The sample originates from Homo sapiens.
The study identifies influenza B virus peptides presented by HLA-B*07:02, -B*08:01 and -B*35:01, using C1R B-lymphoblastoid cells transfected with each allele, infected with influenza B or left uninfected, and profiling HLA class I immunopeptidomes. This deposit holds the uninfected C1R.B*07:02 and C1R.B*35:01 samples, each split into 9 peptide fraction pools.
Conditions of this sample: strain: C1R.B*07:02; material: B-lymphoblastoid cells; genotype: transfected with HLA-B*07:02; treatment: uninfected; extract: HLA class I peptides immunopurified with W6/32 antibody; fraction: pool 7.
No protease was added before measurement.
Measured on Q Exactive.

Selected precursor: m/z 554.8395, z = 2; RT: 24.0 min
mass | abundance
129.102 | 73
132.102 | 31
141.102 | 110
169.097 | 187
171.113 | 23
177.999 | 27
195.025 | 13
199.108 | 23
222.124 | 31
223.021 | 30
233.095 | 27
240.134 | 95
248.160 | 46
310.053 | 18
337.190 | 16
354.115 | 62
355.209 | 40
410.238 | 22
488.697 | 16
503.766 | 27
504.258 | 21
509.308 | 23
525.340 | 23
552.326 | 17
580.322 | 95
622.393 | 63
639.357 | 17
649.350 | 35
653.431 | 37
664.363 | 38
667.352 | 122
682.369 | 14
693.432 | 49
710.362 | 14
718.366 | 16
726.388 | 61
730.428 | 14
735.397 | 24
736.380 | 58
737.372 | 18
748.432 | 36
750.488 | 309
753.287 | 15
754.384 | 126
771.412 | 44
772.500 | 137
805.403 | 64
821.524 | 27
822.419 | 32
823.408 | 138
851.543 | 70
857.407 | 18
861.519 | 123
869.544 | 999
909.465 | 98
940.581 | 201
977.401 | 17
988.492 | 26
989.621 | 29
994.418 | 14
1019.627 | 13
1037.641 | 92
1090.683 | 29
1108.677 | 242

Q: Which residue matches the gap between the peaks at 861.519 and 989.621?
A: The gap comes to 128.102. The residue that fits is lysine (K), residue mass 128.095.

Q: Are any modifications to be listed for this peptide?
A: Nope.

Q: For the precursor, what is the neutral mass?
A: Evaluating 2 × (m/z − 1.00728) gives 1107.664 Da.

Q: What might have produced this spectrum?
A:
- APAPPSKVIKT (confidence 99%)

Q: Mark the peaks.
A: 141.102 a2, 169.097 b2, 222.124 b3-H2O, 240.134 b3, 248.160 y2, 337.190 b4, 410.238 int. PPSK, 509.308 int. PPSKV, 525.340 int. PSKVI, 622.393 int. PPSKVI, 653.431 int. PSKVIK, 730.428 b8-H2O, 748.432 b8, 772.500 y7, 851.543 y8-H2O, 861.519 b9, 869.544 y8, 940.581 y9, 989.621 b10, 1019.627 y10-H2O, 1037.641 y10, 1108.677 prec

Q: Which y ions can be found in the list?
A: y2, y7, y8, y9 and y10.

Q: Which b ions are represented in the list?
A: b2, b3, b4, b8, b9 and b10.

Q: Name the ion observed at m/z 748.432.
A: The peak at m/z 748.432 is the ion b8, which here means the first 8 residues (APAPPSKV), charge 1+.

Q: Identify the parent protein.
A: Wings apart-like protein homolog (WAPL, Q7Z5K2), residues 598 to 608.